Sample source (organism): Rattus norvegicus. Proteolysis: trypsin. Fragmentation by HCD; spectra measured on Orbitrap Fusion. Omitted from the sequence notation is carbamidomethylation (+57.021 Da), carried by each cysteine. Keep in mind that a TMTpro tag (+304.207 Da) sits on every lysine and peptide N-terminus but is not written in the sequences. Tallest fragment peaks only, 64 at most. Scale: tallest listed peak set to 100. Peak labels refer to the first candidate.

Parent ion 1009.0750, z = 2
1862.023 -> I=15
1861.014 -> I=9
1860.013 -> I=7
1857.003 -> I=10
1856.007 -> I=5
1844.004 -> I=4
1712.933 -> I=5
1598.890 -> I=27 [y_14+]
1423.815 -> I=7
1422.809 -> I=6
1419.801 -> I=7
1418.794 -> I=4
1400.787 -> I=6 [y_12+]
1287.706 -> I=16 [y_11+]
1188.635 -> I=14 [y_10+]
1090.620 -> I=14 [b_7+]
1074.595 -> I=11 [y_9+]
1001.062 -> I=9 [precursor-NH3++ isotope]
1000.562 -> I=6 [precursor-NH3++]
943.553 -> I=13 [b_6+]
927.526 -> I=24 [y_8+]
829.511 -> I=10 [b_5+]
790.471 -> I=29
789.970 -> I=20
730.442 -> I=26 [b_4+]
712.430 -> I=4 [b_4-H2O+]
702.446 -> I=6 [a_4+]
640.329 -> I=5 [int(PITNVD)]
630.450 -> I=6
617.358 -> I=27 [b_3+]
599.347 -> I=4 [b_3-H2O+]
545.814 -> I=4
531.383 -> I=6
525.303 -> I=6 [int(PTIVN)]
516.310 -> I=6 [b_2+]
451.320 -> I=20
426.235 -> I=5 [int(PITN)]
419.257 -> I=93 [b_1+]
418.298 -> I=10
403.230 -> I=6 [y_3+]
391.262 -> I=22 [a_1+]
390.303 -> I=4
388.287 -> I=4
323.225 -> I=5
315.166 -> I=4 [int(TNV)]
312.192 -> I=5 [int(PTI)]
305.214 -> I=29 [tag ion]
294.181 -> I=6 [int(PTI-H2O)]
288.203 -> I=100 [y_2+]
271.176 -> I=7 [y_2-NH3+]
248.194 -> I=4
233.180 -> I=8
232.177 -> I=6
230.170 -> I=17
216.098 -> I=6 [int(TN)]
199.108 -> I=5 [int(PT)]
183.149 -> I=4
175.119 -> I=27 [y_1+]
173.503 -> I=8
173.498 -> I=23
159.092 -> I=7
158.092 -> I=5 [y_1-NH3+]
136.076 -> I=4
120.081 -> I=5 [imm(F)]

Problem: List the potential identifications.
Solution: NPTIVNFPITNVDLR
Assignment confidence: very strong, 99%

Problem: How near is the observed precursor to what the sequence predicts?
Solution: That is an error of +1.3 ppm, since the calculated m/z is 1009.0737.

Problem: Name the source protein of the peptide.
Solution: Ubiquitin carboxyl-terminal hydrolase 39 (Usp39, A6IAA2), residues 466 to 480.

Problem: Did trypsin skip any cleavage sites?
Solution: Missed cleavages: none.